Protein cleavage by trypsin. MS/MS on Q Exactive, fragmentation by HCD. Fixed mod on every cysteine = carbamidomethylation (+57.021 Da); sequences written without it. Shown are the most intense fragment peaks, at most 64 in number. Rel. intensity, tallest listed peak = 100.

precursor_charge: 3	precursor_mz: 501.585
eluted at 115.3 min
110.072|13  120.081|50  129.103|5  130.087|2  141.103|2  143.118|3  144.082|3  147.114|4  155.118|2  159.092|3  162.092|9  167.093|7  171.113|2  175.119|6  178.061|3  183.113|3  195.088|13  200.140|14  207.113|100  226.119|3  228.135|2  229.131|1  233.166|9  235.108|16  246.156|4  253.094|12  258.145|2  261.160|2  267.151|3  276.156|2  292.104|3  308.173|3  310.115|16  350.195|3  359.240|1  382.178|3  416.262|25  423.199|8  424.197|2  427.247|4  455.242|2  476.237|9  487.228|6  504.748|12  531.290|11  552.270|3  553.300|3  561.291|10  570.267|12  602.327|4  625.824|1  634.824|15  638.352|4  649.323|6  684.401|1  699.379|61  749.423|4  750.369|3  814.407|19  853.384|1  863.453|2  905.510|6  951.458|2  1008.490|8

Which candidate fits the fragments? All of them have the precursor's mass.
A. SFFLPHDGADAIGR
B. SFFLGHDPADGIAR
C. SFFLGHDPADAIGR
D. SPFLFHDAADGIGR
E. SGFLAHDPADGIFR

B - SFFLGHDPADGIAR.

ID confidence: near certain
Identified fragments:
110.072  immonium H
120.081  immonium F
143.118  int. LG-CO
167.093  int. GH-CO
171.113  int. LG
175.119  y1
195.088  int. GH
207.113  a2
229.131  y2-NH3
233.166  int. FL-CO
235.108  b2
246.156  y2
253.094  int. HD
261.160  int. FL
308.173  int. LGH
310.115  int. GHD
350.195  y7²⁺
359.240  y3
382.178  b3
416.262  y4
423.199  int. LGHD
455.242  int. FLGH
476.237  y9²⁺
504.748  y10²⁺
531.290  y5
561.291  y11²⁺
602.327  y6
625.824  y12-H2O²⁺
634.824  y12²⁺
699.379  y7
814.407  y8
951.458  y9
1008.490  y10